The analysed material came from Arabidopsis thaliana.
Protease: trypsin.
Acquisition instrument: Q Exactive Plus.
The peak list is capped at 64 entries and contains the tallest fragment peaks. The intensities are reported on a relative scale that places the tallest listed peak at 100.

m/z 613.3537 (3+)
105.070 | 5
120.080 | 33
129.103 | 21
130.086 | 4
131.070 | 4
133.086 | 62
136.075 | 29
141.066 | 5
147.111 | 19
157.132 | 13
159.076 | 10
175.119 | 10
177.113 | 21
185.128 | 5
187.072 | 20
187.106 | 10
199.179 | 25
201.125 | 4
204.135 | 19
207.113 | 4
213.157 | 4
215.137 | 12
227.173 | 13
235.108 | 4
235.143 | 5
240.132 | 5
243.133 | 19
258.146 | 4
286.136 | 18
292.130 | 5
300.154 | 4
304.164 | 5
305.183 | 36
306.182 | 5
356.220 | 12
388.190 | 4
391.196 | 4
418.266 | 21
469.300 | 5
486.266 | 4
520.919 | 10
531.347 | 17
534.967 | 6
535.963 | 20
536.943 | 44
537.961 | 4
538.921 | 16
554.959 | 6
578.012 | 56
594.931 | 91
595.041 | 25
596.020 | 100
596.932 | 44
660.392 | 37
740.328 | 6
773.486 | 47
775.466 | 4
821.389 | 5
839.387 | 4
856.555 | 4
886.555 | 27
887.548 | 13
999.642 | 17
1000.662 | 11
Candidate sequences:
* ADVYSFGVLILELLTGK [50%]
* ADVYSFGVLLLEILTGK [50%]
Peak assignments for the first candidate: 147.111: y1 | 204.135: y2 | 305.183: y3 | 418.266: y4 | 531.347: y5 | 660.392: y6 | 773.486: y7 | 886.555: y8 | 999.642: y9 | 187.072: b2 | 286.136: b3 | 740.328: b7 | 839.387: b8 | 129.103: y1-H2O | 130.086: y1-NH3 | 187.106: y2-NH3 | 201.125: y4-NH3(2+) | 821.389: b8-H2O | 159.076: a2 | 258.146: a3 | 292.130: internal SFG | 304.164: internal FGV | 356.220: internal ILE | 391.196: internal SFGV | 469.300: internal LILE | 120.080: imm(F) | 136.075: imm(Y)